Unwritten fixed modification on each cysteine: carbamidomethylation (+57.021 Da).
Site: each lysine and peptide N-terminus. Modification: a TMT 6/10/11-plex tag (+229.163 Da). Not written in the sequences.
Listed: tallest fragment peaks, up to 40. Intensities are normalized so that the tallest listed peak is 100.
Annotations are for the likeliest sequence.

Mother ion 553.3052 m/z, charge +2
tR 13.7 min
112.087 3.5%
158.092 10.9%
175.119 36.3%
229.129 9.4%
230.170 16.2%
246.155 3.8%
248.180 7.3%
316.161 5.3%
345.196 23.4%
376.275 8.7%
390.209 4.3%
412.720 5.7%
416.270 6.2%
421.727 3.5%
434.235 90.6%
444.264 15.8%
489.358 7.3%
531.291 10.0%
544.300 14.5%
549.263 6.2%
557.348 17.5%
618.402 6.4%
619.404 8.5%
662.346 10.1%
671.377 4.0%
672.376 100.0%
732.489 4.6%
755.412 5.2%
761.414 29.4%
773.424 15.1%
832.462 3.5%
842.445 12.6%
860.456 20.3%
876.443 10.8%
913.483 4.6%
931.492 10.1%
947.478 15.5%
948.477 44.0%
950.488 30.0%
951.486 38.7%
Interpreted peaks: b4 = 672.376, y4 = 434.235, y1 = 175.119, y7 = 761.414, b1 = 345.196, b6 = 860.456, b3 = 557.348, cleaved tag = 230.170, b2 = 444.264, b5 = 773.424, p-H2O²⁺ = 544.300, b6-H2O = 842.445, y1-NH3 = 158.092, b7 = 931.492, y6 = 662.346, y2-NH3 = 229.129, a2 = 416.270, y5 = 549.263, y3-NH3 = 316.161, b5-H2O = 755.412, b7-H2O = 913.483, y2 = 246.155, a6 = 832.462, imm(R-NH3) = 112.087
Assignment: DVLDTSAR - very high
Formula: C43[13C]4H81N12[15N]O17 | Calculated monoisotopic mass: 1104.5978 Da | Mass error: -1.8 ppm | Share of listed intensity explained: 69% | Protein match: Transcription initiation factor TFIID subunit-like protein (CTHT_0068280, G0SH10) | Location: 265-272 | Species: Chaetomium thermophilum | Order not shown by the fragments: none

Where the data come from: The sample derives from Thermochaetoides thermophila. Proteins were digested with trypsin. Instrument: Q Exactive Plus; fragmentation: HCD.